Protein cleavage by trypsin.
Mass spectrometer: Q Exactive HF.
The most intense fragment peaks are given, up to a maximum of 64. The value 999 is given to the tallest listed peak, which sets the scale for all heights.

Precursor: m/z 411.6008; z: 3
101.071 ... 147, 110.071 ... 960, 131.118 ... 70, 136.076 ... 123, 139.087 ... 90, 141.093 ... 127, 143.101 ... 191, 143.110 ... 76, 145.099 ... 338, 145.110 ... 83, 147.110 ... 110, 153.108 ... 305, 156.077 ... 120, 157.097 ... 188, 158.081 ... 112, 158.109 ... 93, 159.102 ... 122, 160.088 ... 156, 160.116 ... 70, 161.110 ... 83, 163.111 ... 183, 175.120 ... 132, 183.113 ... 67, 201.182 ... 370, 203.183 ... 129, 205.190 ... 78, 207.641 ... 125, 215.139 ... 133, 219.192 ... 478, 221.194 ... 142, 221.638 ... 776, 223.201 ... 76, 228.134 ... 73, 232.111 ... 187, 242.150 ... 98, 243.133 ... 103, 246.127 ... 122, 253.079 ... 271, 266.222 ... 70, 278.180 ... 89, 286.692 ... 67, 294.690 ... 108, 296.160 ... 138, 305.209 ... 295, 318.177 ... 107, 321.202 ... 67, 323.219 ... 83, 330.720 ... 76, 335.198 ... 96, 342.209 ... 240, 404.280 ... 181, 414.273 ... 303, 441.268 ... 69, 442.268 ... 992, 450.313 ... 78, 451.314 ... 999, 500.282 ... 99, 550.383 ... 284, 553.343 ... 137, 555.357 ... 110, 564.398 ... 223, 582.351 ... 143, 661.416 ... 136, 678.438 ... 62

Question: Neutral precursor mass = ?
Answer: The value is 1231.781 Da, the product of (m/z − 1.00728) and 3.

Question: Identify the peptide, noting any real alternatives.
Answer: ALGLSLNLK[iTRAQ8plex] (confidence 98%)

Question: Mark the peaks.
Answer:
m/z 242.15: b3
m/z 305.21: cleaved tag
m/z 442.27: b5
m/z 451.31: y1
m/z 555.36: b6
m/z 564.40: y2
m/z 661.42: y3-NH3
m/z 678.44: y3

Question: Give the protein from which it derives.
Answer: GST (Mitochondrion) (C7M84_014565, A0A3R7SMK5), residues 75 to 83.

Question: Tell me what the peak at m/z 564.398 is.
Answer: The peak at m/z 564.398 comes from y2, that is, the last 2 residues (LK), charge 1+.